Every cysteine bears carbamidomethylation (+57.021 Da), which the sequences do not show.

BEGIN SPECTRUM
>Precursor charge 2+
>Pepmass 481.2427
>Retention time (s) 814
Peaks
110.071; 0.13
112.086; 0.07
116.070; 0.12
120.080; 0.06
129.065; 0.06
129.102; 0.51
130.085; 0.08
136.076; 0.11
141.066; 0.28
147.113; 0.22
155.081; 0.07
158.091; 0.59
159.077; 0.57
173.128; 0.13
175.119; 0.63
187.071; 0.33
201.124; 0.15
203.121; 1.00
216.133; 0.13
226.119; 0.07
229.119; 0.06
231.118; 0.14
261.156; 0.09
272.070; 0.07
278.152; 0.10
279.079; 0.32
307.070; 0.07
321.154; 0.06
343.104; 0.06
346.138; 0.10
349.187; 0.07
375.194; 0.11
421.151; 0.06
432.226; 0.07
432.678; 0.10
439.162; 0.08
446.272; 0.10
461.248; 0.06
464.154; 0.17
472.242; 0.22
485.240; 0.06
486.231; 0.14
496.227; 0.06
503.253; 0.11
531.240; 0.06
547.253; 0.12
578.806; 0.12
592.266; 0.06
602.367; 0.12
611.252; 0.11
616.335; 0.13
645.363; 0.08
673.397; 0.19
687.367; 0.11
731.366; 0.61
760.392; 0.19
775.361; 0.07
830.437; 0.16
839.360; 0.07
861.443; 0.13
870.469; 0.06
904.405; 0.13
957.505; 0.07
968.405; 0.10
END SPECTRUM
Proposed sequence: MVDLQNNK
Confidence: confident
PTMs: none
Theoretical neutral mass: 960.4699 Da
From protein: Asporin (ASPN, Q3ZBN5)
Position in protein: 96-103
Protein's organism: Bos taurus
Neutral mass: 960.471 Da
Labelled peaks: 203.121 a2+, 731.366 y6+, 129.102 y1-H2O+, 472.242 prec-H2O++, 147.113 y1+, 830.437 y7+, 231.118 b2+, 486.231 y4-NH3+, 616.335 y5+, 503.253 y4+, 375.194 y3+, 346.138 b3+, 261.156 y2+, 130.085 y1-NH3+
Likely co-fragmented peptide: GEASKEDIDM[Oxidation]AMK, 3+, precursor 480.88. Ions: 187.071 b2+, 278.152 y2+, 349.187 y3+, 496.227 y4+, 611.252 y5+, 839.360 y7+, 968.405 y8+

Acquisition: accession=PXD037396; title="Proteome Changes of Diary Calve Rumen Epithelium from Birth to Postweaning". The sample originates from Bos taurus. Proteins were subjected to digestion with trypsin. Which instrument and fragmentation? Q Exactive HF and HCD.